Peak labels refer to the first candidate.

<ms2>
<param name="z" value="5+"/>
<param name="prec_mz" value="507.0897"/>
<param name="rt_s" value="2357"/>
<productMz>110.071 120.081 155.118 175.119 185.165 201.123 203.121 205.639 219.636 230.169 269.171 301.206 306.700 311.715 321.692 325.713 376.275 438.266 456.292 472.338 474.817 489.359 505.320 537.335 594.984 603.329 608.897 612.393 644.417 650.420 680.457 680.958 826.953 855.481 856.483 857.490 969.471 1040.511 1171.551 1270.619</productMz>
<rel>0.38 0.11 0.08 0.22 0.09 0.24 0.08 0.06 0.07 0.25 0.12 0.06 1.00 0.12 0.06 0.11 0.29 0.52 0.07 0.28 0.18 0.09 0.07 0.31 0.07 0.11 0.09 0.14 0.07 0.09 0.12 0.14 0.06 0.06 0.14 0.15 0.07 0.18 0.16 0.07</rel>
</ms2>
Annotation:
m/z 175.119: y1 +R
m/z 612.393: y5
m/z 306.700: y5++
m/z 594.984: y16+++
m/z 301.206: b1 +[TMT6plex]-A
m/z 438.266: b2 +H
m/z 219.636: b2++
m/z 537.335: b3 +V
m/z 269.171: b3++
m/z 650.420: b4 +I
m/z 325.713: b4++
m/z 201.123: internal SI
m/z 110.071: H immonium
m/z 230.169: tag ion
Top candidate: [TMT6plex]-AHVIVMAATNRPNSIDPALRR
Match confidence: highly likely, 90%
Modifications: a TMT 6/10/11-plex tag on the N-terminus; Explained intensity: 54%; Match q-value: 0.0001; Species: Mus musculus; Neutral mass: 2530.412 Da; Residues the ladder does not order: M6-D16, P17-R20

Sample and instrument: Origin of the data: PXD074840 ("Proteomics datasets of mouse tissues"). Biological source: Mus musculus. The sample was digested using trypsin. Fragmentation by HCD; spectra measured on Orbitrap Exploris 240.